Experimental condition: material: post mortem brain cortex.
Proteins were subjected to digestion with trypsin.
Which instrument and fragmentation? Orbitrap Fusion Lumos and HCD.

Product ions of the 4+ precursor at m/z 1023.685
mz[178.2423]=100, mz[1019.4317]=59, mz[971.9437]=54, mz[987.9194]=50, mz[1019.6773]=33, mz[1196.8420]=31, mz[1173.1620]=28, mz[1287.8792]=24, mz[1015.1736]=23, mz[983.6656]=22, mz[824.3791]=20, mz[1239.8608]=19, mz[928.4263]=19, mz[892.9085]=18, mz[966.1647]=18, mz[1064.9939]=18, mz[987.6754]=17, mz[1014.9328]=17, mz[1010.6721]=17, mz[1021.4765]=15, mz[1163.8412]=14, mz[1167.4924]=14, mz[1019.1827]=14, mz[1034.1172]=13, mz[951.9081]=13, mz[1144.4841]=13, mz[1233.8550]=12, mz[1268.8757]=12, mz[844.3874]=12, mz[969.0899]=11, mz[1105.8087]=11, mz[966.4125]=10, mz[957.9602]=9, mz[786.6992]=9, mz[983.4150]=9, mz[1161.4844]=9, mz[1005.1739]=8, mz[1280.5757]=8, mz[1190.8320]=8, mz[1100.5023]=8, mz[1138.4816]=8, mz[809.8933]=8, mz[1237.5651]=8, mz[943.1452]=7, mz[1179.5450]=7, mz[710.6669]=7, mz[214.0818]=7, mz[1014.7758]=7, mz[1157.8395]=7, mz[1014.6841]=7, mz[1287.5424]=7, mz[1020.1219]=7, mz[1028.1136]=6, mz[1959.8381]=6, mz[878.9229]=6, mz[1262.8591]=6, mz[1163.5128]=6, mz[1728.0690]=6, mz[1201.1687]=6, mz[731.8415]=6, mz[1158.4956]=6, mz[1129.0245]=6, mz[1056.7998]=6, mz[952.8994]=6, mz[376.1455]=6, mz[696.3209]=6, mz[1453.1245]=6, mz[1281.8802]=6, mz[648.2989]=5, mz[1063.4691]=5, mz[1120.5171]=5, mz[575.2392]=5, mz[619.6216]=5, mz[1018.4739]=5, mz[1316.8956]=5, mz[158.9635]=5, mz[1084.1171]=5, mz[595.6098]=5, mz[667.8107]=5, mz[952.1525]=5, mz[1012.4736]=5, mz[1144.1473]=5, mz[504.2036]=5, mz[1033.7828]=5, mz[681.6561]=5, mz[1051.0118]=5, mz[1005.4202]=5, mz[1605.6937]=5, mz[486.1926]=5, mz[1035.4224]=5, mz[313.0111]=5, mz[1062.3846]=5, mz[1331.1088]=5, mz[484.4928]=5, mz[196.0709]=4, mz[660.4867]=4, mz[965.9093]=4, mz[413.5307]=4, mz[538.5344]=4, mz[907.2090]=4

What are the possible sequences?
GSSGSQASDSEGHSEESDTQSVSAHGQAGPHQQSHQESTR (confidence 99%)

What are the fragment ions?
844.39: y7
1100.50: y9
1237.57: y10
667.81: y11 2+
696.32: y12 2+
731.84: y13 2+
824.38: y15 2+
892.91: y16 2+
595.61: y16 3+
928.43: y17 2+
971.94: y18 2+
648.30: y18 3+
1021.48: y19 2+
1064.99: y20 2+
1129.02: y21 2+
1179.55: y22 2+
786.70: y22 3+
1280.58: y24 2+
1453.12: y27 2+
969.09: y27 3+
1014.78: y28 3+
1033.78: y29 3+
1105.81: y31 3+
1144.15: y32 3+
1173.16: y33 3+
1196.84: y34 3+
1287.54: y37 3+
965.91: y37 4+
376.15: b5
504.20: b6
575.24: b7
1012.47: y19-H2O 2+
1120.52: y21-NH3 2+
1605.69: y30-H2O 2+
214.08: b3-H2O
486.19: b6-H2O
1019.18: parent-H2O 4+
1019.43: parent-NH3 4+
966.16: y37 4+ M+1
966.41: y37 4+ M+2
1019.68: parent-NH3 4+ M+1
1034.12: y29 3+ M+1
1144.48: y32 3+ M+1
1287.88: y37 3+ M+1